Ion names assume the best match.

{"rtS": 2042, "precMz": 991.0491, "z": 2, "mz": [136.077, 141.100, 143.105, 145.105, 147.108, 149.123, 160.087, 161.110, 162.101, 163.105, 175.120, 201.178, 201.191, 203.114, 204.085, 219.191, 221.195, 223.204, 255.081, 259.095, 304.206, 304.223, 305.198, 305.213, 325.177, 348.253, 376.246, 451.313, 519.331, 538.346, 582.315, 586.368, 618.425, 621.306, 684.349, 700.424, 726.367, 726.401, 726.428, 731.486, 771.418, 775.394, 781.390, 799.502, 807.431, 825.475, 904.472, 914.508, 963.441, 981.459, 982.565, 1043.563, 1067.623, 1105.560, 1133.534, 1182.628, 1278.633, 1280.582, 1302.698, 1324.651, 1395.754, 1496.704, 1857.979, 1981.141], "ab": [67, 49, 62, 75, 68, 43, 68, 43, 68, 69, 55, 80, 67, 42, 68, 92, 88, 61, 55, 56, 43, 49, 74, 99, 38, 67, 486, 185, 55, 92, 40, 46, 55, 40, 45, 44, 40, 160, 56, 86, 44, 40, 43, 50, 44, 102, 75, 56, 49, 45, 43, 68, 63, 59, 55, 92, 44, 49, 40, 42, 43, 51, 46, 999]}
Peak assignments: {"y1+": 451.313, "y2+": 538.346, "y4+": 726.401, "y5+": 825.475, "y7+": 1067.623, "y8+": 1182.628, "y10+": 1395.754, "b1+": 376.246, "b4+": 700.424, "b5+": 799.502, "b6+": 914.508, "b7+": 1043.563, "a1+": 348.253, "precursor-NH3++": 982.565, "tag ion": 305.213}
Suggested sequence: [iTRAQ8plex]-APINVDELVGMSK[iTRAQ8plex]
Chance of being right: 0.99
PTMs: an iTRAQ 8-plex tag on the N-terminus and an iTRAQ 8-plex tag on K13; Chemical formula: C73[13C]14H149N21[15N]2O26S; Calculated mass: 1980.1175 Da; Error: -17.1 ppm; Explained intensity: 31%; Bond coverage: 10 of 12; Observed mass: 1980.084 Da

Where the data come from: Sampled organism(s): Arachis hypogaea. Recorded for this sample: run type: fraction series; material: shell; extract: high-pH reversed-phase peptide fraction; itraq channels: mixed treatment conditions. enzyme=trypsin. The spectra were recorded on TripleTOF 5600.